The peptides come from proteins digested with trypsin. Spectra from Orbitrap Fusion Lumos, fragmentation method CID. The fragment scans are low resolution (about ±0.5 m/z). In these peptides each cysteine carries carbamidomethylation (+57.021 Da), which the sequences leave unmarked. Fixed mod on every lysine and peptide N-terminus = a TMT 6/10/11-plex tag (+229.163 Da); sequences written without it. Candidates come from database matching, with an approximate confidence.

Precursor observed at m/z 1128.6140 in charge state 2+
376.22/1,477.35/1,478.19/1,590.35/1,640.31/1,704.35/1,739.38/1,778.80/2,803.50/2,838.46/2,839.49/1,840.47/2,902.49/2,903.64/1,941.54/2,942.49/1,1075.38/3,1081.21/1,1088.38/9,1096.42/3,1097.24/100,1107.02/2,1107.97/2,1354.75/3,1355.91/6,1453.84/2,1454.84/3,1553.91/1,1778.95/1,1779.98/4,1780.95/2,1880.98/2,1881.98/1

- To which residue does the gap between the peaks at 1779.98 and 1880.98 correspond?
  Measured gap 101.00 versus residue mass 101.05: a match to threonine (T).

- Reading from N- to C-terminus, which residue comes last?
  Lysine, K.

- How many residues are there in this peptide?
  16 residues long.

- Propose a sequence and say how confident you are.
  M[+15.9949]TPEVVGEQVTSYLTK [0.99]

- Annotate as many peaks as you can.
  * 477.35 = y2
* 840.47 = y5
* 1354.75 = y10
* 704.35 = b4
* 902.49 = b6
* 1088.38 = b8
* 1779.98 = b14
* 1880.98 = b15
* 903.64 = b6 isotope
* 1780.95 = b14 isotope
* 1881.98 = b15 isotope

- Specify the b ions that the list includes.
  b4, b6, b8, b14 and b15.

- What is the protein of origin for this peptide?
  Cytosolic non-specific dipeptidase (CNDP2, Q96KP4), residues 348 to 363.

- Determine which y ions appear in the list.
  y2, y5 and y10.